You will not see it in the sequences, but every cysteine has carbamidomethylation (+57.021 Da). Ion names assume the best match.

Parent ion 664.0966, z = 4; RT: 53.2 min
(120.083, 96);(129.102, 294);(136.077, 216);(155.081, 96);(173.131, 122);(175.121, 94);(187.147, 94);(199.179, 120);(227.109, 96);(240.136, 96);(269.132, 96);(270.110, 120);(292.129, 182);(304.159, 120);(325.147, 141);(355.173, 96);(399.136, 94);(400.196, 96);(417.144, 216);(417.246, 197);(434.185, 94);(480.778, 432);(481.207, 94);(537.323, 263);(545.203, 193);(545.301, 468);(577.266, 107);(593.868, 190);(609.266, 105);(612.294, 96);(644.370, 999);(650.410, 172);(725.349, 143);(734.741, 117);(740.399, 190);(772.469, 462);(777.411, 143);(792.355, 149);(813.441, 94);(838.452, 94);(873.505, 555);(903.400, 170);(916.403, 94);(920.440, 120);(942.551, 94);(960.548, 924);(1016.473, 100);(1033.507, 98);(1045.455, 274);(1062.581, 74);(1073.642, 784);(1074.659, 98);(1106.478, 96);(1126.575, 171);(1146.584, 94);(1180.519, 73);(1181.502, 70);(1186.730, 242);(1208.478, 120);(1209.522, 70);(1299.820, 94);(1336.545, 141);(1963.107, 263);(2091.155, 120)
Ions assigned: y1 (175.121), y2 (304.159), y3 (417.246), y4 (545.301), y5 (644.370), y6 (772.469), y7 (873.505), y8 (960.548), y8++ (480.778), y9 (1073.642), y9++ (537.323), y10 (1186.730), y10++ (593.868), y11 (1299.820), y11++ (650.410), y16 (1963.107), y17 (2091.155), y18+++ (740.399), y8-H2O (942.551), b3-H2O (270.110), b4-H2O (417.144), b5-H2O (545.203), b8-H2O (916.403), b9-H2O (1045.455), b10-H2O (1208.478), b11-H2O (1336.545), internal YQ (292.129), imm Y (136.077)
Interpretation: ESAM[+15.9949]QQSREYQLLLSTKVQLER
ID confidence: confident
Mods: oxidation on M4
Error: +1.2 ppm
Matched intensity: 67%
Bonds covered: 14 of 21

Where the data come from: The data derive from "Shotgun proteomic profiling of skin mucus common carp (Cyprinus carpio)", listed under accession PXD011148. The biological material was derived from Cyprinus carpio. Sample conditions: material: skin mucus; treatment: non-exposed control; group: non-exposed control. Proteolysis: trypsin. Instrument: TripleTOF 5600.